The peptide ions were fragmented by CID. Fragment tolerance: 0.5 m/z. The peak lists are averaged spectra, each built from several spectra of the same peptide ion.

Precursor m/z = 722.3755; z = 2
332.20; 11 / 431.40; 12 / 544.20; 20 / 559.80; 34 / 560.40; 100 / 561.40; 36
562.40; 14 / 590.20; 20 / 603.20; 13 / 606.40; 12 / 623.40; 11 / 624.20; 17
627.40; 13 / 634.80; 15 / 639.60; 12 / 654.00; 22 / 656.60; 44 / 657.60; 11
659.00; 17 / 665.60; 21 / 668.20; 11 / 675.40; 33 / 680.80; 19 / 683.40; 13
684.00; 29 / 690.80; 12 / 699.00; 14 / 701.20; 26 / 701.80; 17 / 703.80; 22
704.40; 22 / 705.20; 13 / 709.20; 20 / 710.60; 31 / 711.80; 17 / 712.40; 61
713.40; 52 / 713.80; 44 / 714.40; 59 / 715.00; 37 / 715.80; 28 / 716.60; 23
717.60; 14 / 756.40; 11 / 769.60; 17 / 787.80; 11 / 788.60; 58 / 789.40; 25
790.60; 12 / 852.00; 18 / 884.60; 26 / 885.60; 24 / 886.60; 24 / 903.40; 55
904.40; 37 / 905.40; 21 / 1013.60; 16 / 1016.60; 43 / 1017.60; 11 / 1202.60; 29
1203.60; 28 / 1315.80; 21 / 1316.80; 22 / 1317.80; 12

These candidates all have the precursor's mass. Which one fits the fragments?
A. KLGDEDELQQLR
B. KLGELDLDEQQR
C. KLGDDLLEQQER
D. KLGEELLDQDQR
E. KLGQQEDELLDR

B; KLGELDLDEQQR. Compare the matched b and y ions: 5 for A, 12 for B, 4 for C, 3 for D and 4 for E.

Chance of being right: 99%
Annotated peaks:
m/z 560.40: y4+
m/z 788.60: y6+
m/z 903.40: y7+
m/z 656.60: b6+
m/z 713.80: prec-H2O++
m/z 1016.60: y8+
m/z 904.40: y7+ isotope
m/z 561.40: y4+ isotope
m/z 675.40: y5+
m/z 1202.60: y10+
m/z 884.60: b8+
m/z 789.40: y6+ isotope
m/z 1315.80: y11+
m/z 769.60: b7+
m/z 1013.60: b9+
m/z 431.40: y3+
m/z 657.60: b6+ isotope
m/z 1017.60: y8+ isotope